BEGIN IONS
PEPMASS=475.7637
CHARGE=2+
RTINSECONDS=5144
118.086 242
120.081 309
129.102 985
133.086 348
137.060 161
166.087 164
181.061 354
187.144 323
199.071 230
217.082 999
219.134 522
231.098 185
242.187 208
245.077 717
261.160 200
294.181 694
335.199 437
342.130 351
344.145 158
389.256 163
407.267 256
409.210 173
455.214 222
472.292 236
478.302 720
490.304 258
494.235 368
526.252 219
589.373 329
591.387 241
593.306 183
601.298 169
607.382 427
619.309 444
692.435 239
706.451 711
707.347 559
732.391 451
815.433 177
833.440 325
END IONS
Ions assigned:
- 118.086: y1+
- 219.134: y2+
- 607.382: y5+
- 706.451: y6+
- 245.077: b2+
- 344.145: b3+
- 619.309: b5+
- 732.391: b6+
- 833.440: b7+
- 589.373: y5-H2O+
- 455.214: b4-NH3+
- 601.298: b5-H2O+
- 815.433: b7-H2O+
- 217.082: a2+
- 261.160: internal FL
- 389.256: internal KFL
- 490.304: internal KFLT
- 120.081: F immonium
What it could be: {"DEVKFLTV": "99%"}
PTMs: none | Calculated mass: 949.5120 Da | Intensity explained: 47% | Bonds covered: 5 of 7 | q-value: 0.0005 | Source protein: Annexin A4 (ANXA4, P09525) | Position in protein: 189-196 | Organism: Homo sapiens | Order not fixed by the main ion series: D1-E2, K4-F5

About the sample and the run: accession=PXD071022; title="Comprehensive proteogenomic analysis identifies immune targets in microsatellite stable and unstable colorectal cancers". The sample originates from Homo sapiens. Measurement was carried out with no protease digestion. Which instrument? Orbitrap Ascend.